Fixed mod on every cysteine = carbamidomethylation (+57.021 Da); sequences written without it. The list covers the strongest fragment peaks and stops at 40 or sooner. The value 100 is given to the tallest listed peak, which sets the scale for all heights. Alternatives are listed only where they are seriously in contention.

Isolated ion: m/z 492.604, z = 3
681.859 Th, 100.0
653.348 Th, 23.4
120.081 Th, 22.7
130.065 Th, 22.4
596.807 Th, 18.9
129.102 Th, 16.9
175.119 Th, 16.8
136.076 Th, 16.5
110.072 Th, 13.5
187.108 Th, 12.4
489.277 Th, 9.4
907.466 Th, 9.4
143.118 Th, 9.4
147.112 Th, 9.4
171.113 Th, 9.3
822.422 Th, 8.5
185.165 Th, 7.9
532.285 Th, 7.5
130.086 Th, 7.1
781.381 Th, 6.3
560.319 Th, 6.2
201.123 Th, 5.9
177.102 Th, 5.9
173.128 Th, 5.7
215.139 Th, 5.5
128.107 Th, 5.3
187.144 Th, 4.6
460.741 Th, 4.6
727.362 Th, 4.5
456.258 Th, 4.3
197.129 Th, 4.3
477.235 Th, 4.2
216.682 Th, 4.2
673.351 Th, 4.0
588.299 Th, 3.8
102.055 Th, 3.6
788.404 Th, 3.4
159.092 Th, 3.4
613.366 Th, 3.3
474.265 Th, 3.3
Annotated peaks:
175.119	y1
489.277	y4
560.319	y5
907.466	y8
532.285	y9(2+)
596.807	y10(2+)
653.348	y11(2+)
681.859	y12(2+)
171.113	b2
588.299	y10-17(2+)
673.351	y12-17(2+)
143.118	a2
173.128	internal-SI-28
201.123	internal-SI
456.258	internal-GIER
102.055	imm(E)
136.076	imm(Y)
Hits:
* LGIERPSYASINR - 99%
Molecular formula: C64H106N20O20
Explained intensity: 58%
Backbone bonds with an ion: 8 of 12
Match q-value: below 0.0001
Taxon: Mus musculus
Neutral mass: 1474.790 Da
Residues the ladder does not order: P6-Y8, S10-N12

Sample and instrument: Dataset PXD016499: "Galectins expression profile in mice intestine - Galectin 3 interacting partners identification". The sample analysed here came from Mus musculus. The sample: strain: C57BL/6; material: jejunum enterocytes. Digestion protease: trypsin. MS/MS fragmentation: HCD.